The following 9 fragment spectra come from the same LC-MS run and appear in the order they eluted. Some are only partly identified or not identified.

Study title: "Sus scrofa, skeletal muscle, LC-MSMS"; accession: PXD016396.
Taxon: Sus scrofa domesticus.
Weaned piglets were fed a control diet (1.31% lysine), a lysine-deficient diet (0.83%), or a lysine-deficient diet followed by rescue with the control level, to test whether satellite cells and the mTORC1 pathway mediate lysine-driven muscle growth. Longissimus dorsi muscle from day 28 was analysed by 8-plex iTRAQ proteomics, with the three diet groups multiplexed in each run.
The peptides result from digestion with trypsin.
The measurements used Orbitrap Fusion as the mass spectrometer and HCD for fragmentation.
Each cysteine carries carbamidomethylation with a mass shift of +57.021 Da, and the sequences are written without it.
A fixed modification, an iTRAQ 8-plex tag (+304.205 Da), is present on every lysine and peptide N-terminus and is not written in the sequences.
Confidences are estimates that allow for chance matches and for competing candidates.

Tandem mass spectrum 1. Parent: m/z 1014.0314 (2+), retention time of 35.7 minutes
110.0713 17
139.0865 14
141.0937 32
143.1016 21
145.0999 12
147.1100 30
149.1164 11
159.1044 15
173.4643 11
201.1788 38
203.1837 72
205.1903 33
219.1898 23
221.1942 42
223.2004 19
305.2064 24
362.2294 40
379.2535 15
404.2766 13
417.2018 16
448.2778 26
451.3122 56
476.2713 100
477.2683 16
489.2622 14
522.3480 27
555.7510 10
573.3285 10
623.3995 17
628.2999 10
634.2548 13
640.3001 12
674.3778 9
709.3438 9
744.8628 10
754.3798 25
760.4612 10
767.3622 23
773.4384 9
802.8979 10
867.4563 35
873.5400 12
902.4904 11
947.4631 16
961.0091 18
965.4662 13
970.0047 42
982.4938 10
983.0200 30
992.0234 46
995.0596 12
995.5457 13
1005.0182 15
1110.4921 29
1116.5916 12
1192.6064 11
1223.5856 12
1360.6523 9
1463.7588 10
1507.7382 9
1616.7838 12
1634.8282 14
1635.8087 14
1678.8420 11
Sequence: GNPTVEVDLHTAK with a calcium ion in place of two protons (+37.947 Da) (unlocalised) (confidence 90%)
Annotated peaks:
110.0713 17 immonium H
139.0865 14 unknown
141.0937 32 unknown
143.1016 21 unknown
145.0999 12 unknown
147.1100 30 unknown
149.1164 11 unknown
159.1044 15 unknown
173.4643 11 unknown
201.1788 38 unknown
203.1837 72 unknown
205.1903 33 unknown
219.1898 23 unknown
221.1942 42 unknown
223.2004 19 unknown
305.2064 24 unknown
362.2294 40 b1
379.2535 15 unknown
404.2766 13 unknown
417.2018 16 unknown
448.2778 26 a2
451.3122 56 y1
476.2713 100 b2
477.2683 16 unknown
489.2622 14 unknown
522.3480 27 y2
555.7510 10 unknown
573.3285 10 b3
623.3995 17 y3
628.2999 10 unknown
634.2548 13 unknown
640.3001 12 unknown
674.3778 9 b4
709.3438 9 unknown
744.8628 10 b11-NH3++
754.3798 25 unknown
760.4612 10 y4
767.3622 23 unknown
773.4384 9 b5
802.8979 10 unknown
867.4563 35 unknown
873.5400 12 y5
902.4904 11 b6
947.4631 16 unknown
961.0091 18 unknown
965.4662 13 unknown
970.0047 42 unknown
982.4938 10 unknown
983.0200 30 unknown
992.0234 46 unknown
995.0596 12 unknown
995.5457 13 unknown
1005.0182 15 precursor-H2O++
1110.4921 29 unknown
1116.5916 12 unknown
1192.6064 11 unknown
1223.5856 12 unknown
1360.6523 9 unknown
1463.7588 10 unknown
1507.7382 9 unknown
1616.7838 12 unknown
1634.8282 14 unknown
1635.8087 14 unknown
1678.8420 11 unknown

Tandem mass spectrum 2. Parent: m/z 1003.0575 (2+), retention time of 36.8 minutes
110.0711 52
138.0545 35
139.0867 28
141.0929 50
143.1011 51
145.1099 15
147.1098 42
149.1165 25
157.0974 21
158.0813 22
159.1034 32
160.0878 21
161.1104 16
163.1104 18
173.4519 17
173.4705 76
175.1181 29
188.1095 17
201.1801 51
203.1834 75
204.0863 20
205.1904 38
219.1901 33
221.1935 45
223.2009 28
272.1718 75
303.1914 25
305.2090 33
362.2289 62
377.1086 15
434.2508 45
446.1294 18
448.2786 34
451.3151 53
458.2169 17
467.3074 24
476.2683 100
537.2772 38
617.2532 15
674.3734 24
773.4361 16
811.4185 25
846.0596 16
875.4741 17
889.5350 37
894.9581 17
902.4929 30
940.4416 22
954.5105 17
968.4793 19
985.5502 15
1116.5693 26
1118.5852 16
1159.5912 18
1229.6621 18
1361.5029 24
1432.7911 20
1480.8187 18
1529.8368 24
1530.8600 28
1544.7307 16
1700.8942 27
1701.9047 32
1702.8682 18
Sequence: GNPTVEVDLH[Oxidation]TAK (confidence 70%) / something else (confidence 30%)
Annotated peaks:
110.0711 52 immonium H
138.0545 35 unknown
139.0867 28 unknown
141.0929 50 unknown
143.1011 51 unknown
145.1099 15 unknown
147.1098 42 unknown
149.1165 25 unknown
157.0974 21 unknown
158.0813 22 unknown
159.1034 32 unknown
160.0878 21 unknown
161.1104 16 unknown
163.1104 18 unknown
173.4519 17 unknown
173.4705 76 unknown
175.1181 29 unknown
188.1095 17 unknown
201.1801 51 unknown
203.1834 75 unknown
204.0863 20 unknown
205.1904 38 unknown
219.1901 33 unknown
221.1935 45 unknown
223.2009 28 unknown
272.1718 75 unknown
303.1914 25 unknown
305.2090 33 whole tag
362.2289 62 b1
377.1086 15 unknown
434.2508 45 unknown
446.1294 18 unknown
448.2786 34 a2
451.3151 53 y1
458.2169 17 unknown
467.3074 24 unknown
476.2683 100 b2
537.2772 38 unknown
617.2532 15 unknown
674.3734 24 b4
773.4361 16 b5
811.4185 25 unknown
846.0596 16 unknown
875.4741 17 unknown
889.5350 37 y5
894.9581 17 unknown
902.4929 30 b6
940.4416 22 unknown
954.5105 17 unknown
968.4793 19 unknown
985.5502 15 unknown
1116.5693 26 b8
1118.5852 16 unknown
1159.5912 18 unknown
1229.6621 18 b9
1361.5029 24 unknown
1432.7911 20 y10
1480.8187 18 unknown
1529.8368 24 y11
1530.8600 28 unknown
1544.7307 16 unknown
1700.8942 27 unknown
1701.9047 32 unknown
1702.8682 18 unknown

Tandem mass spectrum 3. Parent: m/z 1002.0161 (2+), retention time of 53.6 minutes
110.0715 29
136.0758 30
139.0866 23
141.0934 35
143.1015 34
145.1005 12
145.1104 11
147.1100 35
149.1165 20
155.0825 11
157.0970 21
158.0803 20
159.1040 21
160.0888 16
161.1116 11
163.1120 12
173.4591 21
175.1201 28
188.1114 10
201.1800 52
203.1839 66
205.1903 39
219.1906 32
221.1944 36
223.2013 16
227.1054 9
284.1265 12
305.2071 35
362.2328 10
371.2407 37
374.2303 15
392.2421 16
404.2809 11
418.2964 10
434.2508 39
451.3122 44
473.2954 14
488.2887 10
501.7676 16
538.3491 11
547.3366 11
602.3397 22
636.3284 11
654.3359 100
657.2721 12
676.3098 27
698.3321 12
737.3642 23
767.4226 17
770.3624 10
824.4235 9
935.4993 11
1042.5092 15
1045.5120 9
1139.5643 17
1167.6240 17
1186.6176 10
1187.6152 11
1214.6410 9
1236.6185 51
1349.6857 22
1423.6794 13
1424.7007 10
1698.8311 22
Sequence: SFDIPPPPMDEK + a sodium ion in place of a proton (+21.982 Da) (site open) (confidence 90%)
Annotated peaks:
110.0715 29 unknown
136.0758 30 unknown
139.0866 23 unknown
141.0934 35 unknown
143.1015 34 unknown
145.1005 12 unknown
145.1104 11 unknown
147.1100 35 unknown
149.1165 20 unknown
155.0825 11 unknown
157.0970 21 unknown
158.0803 20 unknown
159.1040 21 unknown
160.0888 16 unknown
161.1116 11 unknown
163.1120 12 unknown
173.4591 21 unknown
175.1201 28 unknown
188.1114 10 unknown
201.1800 52 unknown
203.1839 66 unknown
205.1903 39 unknown
219.1906 32 unknown
221.1944 36 unknown
223.2013 16 unknown
227.1054 9 unknown
284.1265 12 unknown
305.2071 35 unknown
362.2328 10 unknown
371.2407 37 unknown
374.2303 15 unknown
392.2421 16 b1
404.2809 11 unknown
418.2964 10 unknown
434.2508 39 unknown
451.3122 44 y1
473.2954 14 unknown
488.2887 10 unknown
501.7676 16 unknown
538.3491 11 unknown
547.3366 11 unknown
602.3397 22 unknown
636.3284 11 b3-H2O
654.3359 100 b3
657.2721 12 unknown
676.3098 27 unknown
698.3321 12 unknown
737.3642 23 unknown
767.4226 17 b4
770.3624 10 unknown
824.4235 9 unknown
935.4993 11 unknown
1042.5092 15 y6
1045.5120 9 unknown
1139.5643 17 y7
1167.6240 17 unknown
1186.6176 10 unknown
1187.6152 11 unknown
1214.6410 9 unknown
1236.6185 51 y8
1349.6857 22 y9
1423.6794 13 b10
1424.7007 10 unknown
1698.8311 22 unknown

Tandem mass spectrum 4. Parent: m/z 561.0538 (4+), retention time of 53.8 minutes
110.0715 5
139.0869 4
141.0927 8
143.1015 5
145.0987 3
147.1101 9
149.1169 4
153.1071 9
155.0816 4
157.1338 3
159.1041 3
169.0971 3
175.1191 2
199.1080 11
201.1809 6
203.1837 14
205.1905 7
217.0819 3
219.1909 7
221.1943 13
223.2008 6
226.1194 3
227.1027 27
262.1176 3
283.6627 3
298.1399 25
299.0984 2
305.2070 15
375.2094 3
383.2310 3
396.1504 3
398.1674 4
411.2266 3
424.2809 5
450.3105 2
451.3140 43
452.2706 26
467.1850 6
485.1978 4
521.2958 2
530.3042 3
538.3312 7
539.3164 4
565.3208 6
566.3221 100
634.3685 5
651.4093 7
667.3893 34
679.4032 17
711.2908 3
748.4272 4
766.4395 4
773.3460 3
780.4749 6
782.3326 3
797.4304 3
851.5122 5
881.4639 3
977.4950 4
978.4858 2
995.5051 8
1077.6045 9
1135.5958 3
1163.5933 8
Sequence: FNISN[Deamidated]GGPAPEAITDK picked at isotope +1 (confidence 90%)
Annotated peaks:
110.0715 5 unknown
139.0869 4 unknown
141.0927 8 unknown
143.1015 5 unknown
145.0987 3 unknown
147.1101 9 unknown
149.1169 4 unknown
153.1071 9 unknown
155.0816 4 GP internal
157.1338 3 unknown
159.1041 3 unknown
169.0971 3 PA internal
175.1191 2 unknown
199.1080 11 PE-CO internal
201.1809 6 unknown
203.1837 14 unknown
205.1905 7 unknown
217.0819 3 TD internal
219.1909 7 unknown
221.1943 13 unknown
223.2008 6 unknown
226.1194 3 GPA internal
227.1027 27 PE internal
262.1176 3 unknown
283.6627 3 unknown
298.1399 25 APE internal
299.0984 2 unknown
305.2070 15 unknown
375.2094 3 unknown
383.2310 3 unknown
396.1504 3 unknown
398.1674 4 unknown
411.2266 3 unknown
424.2809 5 a1
450.3105 2 unknown
451.3140 43 y1
452.2706 26 unknown
467.1850 6 unknown
485.1978 4 unknown
521.2958 2 unknown
530.3042 3 y7-H2O++
538.3312 7 a2
539.3164 4 unknown
565.3208 6 unknown
566.3221 100 b2
634.3685 5 unknown
651.4093 7 a3
667.3893 34 y3
679.4032 17 b3
711.2908 3 unknown
748.4272 4 b4-H2O
766.4395 4 b4
773.3460 3 unknown
780.4749 6 y4
782.3326 3 unknown
797.4304 3 unknown
851.5122 5 y5
881.4639 3 b5
977.4950 4 b7-H2O
978.4858 2 b7-NH3
995.5051 8 b7
1077.6045 9 y7
1135.5958 3 a9
1163.5933 8 b9

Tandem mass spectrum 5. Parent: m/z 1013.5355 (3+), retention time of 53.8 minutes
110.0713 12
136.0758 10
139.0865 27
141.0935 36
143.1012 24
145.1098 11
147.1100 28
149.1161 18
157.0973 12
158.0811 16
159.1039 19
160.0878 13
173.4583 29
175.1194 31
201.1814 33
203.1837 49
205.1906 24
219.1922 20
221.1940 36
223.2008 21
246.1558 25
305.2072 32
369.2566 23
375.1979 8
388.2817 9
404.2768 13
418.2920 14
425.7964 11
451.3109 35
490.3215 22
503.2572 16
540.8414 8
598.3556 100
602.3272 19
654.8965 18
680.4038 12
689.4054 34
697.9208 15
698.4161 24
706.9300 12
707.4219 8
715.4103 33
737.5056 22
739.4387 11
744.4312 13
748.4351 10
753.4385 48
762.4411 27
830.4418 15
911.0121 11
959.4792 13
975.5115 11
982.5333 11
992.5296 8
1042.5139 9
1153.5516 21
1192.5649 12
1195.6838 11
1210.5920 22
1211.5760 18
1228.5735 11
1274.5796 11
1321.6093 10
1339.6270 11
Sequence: not identified

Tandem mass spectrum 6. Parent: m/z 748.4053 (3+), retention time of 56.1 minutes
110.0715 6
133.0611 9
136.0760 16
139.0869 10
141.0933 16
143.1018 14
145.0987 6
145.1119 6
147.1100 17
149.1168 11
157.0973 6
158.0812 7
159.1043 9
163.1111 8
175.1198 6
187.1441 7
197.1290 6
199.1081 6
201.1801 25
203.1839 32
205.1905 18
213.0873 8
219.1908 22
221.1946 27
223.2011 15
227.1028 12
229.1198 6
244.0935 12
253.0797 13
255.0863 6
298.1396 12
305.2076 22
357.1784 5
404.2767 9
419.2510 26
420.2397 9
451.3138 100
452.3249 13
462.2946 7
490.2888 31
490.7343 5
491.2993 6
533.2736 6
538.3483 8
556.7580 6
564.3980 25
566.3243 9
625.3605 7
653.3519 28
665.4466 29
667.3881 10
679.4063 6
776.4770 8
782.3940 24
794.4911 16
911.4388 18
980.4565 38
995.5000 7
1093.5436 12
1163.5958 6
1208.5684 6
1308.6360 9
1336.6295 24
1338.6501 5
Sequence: NAYEES[Dehydrated]LDQLETLK (confidence 80%) / something else (confidence 20%)
Annotated peaks:
110.0715 6 unknown
133.0611 9 unknown
136.0760 16 immonium Y
139.0869 10 unknown
141.0933 16 unknown
143.1018 14 unknown
145.0987 6 unknown
145.1119 6 unknown
147.1100 17 unknown
149.1168 11 unknown
157.0973 6 unknown
158.0812 7 unknown
159.1043 9 unknown
163.1111 8 unknown
175.1198 6 unknown
187.1441 7 unknown
197.1290 6 unknown
199.1081 6 unknown
201.1801 25 unknown
203.1839 32 unknown
205.1905 18 unknown
213.0873 8 unknown
219.1908 22 unknown
221.1946 27 unknown
223.2011 15 unknown
227.1028 12 unknown
229.1198 6 unknown
244.0935 12 DQ internal
253.0797 13 unknown
255.0863 6 unknown
298.1396 12 S[Dehydrated]LD internal
305.2076 22 unknown
357.1784 5 unknown
404.2767 9 unknown
419.2510 26 b1
420.2397 9 unknown
451.3138 100 y1
452.3249 13 unknown
462.2946 7 a2
490.2888 31 b2
490.7343 5 unknown
491.2993 6 unknown
533.2736 6 unknown
538.3483 8 unknown
556.7580 6 unknown
564.3980 25 y2
566.3243 9 unknown
625.3605 7 a3
653.3519 28 b3
665.4466 29 y3
667.3881 10 unknown
679.4063 6 unknown
776.4770 8 y4-H2O
782.3940 24 b4
794.4911 16 y4
911.4388 18 b5
980.4565 38 b6
995.5000 7 unknown
1093.5436 12 b7
1163.5958 6 unknown
1208.5684 6 b8
1308.6360 9 a9
1336.6295 24 b9
1338.6501 5 unknown

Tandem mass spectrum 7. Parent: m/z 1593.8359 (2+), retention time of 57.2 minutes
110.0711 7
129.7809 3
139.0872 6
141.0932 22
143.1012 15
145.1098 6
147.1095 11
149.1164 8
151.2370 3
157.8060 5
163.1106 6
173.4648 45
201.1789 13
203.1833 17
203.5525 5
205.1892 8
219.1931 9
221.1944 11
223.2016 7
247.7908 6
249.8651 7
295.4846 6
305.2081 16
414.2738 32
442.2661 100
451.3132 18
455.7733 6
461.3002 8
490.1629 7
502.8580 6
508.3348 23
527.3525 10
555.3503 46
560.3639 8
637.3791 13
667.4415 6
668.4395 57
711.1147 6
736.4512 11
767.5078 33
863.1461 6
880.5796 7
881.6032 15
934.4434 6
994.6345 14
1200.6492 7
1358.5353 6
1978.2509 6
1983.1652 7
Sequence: HILVINNSQFDDEGVYTAEVEGK picked at isotope +1 (confidence 95%)
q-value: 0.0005
Annotated peaks:
110.0711 7 immonium H
129.7809 3 unknown
139.0872 6 unknown
141.0932 22 unknown
143.1012 15 unknown
145.1098 6 unknown
147.1095 11 unknown
149.1164 8 unknown
151.2370 3 unknown
157.8060 5 unknown
163.1106 6 unknown
173.4648 45 unknown
201.1789 13 unknown
203.1833 17 unknown
203.5525 5 unknown
205.1892 8 unknown
219.1931 9 unknown
221.1944 11 unknown
223.2016 7 unknown
247.7908 6 unknown
249.8651 7 unknown
295.4846 6 unknown
305.2081 16 unknown
414.2738 32 a1
442.2661 100 b1
451.3132 18 y1
455.7733 6 unknown
461.3002 8 unknown
490.1629 7 unknown
502.8580 6 unknown
508.3348 23 y2
527.3525 10 a2
555.3503 46 b2
560.3639 8 unknown
637.3791 13 y3
667.4415 6 unknown
668.4395 57 b3
711.1147 6 unknown
736.4512 11 y4
767.5078 33 b4
863.1461 6 unknown
880.5796 7 b5
881.6032 15 unknown
934.4434 6 unknown
994.6345 14 b6
1200.6492 7 y8
1358.5353 6 unknown
1978.2509 6 unknown
1983.1652 7 unknown

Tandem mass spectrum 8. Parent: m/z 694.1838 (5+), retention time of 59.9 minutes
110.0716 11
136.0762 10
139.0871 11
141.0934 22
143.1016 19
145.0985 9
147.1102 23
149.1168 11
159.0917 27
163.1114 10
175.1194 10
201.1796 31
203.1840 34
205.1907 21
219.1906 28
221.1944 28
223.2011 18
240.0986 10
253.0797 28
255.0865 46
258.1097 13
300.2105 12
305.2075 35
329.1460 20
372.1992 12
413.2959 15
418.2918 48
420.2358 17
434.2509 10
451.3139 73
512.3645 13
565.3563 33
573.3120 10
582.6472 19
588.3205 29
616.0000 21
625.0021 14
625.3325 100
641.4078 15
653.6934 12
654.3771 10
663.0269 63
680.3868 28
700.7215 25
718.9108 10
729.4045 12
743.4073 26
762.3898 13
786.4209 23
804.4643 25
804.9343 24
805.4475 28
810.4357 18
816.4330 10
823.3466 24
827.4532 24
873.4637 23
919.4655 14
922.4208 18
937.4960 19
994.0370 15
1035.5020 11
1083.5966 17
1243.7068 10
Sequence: N[Deamidated]NIDKLEGDHQLIQEALVFDNK (confidence 95%) / NN[Deamidated]IDKLEGDHQLIQEALVFDNK (confidence 5%)
Precursor mass error: -1.3 ppm | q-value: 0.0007 | Protein match: Actinin alpha 2 (ACTN2, A0A8D1QD64) | Organism: Sus scrofa
Annotated peaks (top candidate):
110.0716 11 immonium H
136.0762 10 unknown
139.0871 11 unknown
141.0934 22 unknown
143.1016 19 unknown
145.0985 9 unknown
147.1102 23 unknown
149.1168 11 unknown
159.0917 27 unknown
163.1114 10 unknown
175.1194 10 unknown
201.1796 31 unknown
203.1840 34 unknown
205.1907 21 unknown
219.1906 28 unknown
221.1944 28 unknown
223.2011 18 unknown
240.0986 10 unknown
253.0797 28 unknown
255.0865 46 unknown
258.1097 13 unknown
300.2105 12 unknown
305.2075 35 unknown
329.1460 20 QEA internal
372.1992 12 unknown
413.2959 15 unknown
418.2918 48 unknown
420.2358 17 b1
434.2509 10 unknown
451.3139 73 y1
512.3645 13 unknown
565.3563 33 y2
573.3120 10 unknown
582.6472 19 b10+++
588.3205 29 unknown
616.0000 21 unknown
625.0021 14 unknown
625.3325 100 b11+++
641.4078 15 unknown
653.6934 12 unknown
654.3771 10 unknown
663.0269 63 b12+++
680.3868 28 y3
700.7215 25 b13+++
718.9108 10 b7++
729.4045 12 unknown
743.4073 26 b14+++
762.3898 13 b4
786.4209 23 b15+++
804.4643 25 unknown
804.9343 24 b9++
805.4475 28 unknown
810.4357 18 unknown
816.4330 10 unknown
823.3466 24 unknown
827.4532 24 y4
873.4637 23 b10++
919.4655 14 unknown
922.4208 18 unknown
937.4960 19 b11++
994.0370 15 b12++
1035.5020 11 unknown
1083.5966 17 unknown
1243.7068 10 unknown

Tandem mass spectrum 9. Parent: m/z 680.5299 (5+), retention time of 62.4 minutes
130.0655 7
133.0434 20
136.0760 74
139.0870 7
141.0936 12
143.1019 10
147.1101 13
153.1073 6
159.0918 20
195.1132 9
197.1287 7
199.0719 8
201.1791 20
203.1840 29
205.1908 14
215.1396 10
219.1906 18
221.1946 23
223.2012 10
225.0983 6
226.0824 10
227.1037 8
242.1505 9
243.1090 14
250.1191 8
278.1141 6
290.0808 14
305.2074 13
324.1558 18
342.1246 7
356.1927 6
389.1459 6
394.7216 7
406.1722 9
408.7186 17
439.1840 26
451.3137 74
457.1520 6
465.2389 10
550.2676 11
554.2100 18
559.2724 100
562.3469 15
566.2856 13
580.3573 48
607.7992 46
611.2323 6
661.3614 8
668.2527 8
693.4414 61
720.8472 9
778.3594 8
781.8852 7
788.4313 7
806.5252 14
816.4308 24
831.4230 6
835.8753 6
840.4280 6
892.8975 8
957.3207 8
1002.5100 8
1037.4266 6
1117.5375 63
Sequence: CTLHWDPPEDDGGCEIQNYILEK picked at isotope +1 (confidence 90%)
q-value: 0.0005
Annotated peaks:
130.0655 7 unknown
133.0434 20 immonium C(cam)
136.0760 74 immonium Y
139.0870 7 unknown
141.0936 12 unknown
143.1019 10 unknown
147.1101 13 unknown
153.1073 6 unknown
159.0918 20 immonium W
195.1132 9 PP internal
197.1287 7 TL-H2O internal
199.0719 8 unknown
201.1791 20 unknown
203.1840 29 unknown
205.1908 14 unknown
215.1396 10 TL internal
219.1906 18 unknown
221.1946 23 unknown
223.2012 10 unknown
225.0983 6 unknown
226.0824 10 unknown
227.1037 8 PE internal
242.1505 9 IQ internal
243.1090 14 QN internal
250.1191 8 NY-CO internal
278.1141 6 NY internal
290.0808 14 CE internal
305.2074 13 unknown
324.1558 18 PPE internal
342.1246 7 unknown
356.1927 6 IQN internal
389.1459 6 unknown
394.7216 7 unknown
406.1722 9 QNY internal
408.7186 17 b4++
439.1840 26 DPPE internal
451.3137 74 y1
457.1520 6 PEDD internal
465.2389 10 b1
550.2676 11 b6-H2O++
554.2100 18 PPEDD internal
559.2724 100 b6++
562.3469 15 y2-H2O
566.2856 13 b2
580.3573 48 y2
607.7992 46 b7++
611.2323 6 PPEDDG internal
661.3614 8 b3-H2O
668.2527 8 unknown
693.4414 61 y3
720.8472 9 b9++
778.3594 8 b10++
781.8852 7 unknown
788.4313 7 a4
806.5252 14 y4
816.4308 24 b4
831.4230 6 unknown
835.8753 6 b11++
840.4280 6 unknown
892.8975 8 b13++
957.3207 8 unknown
1002.5100 8 b5
1037.4266 6 b15++
1117.5375 63 b6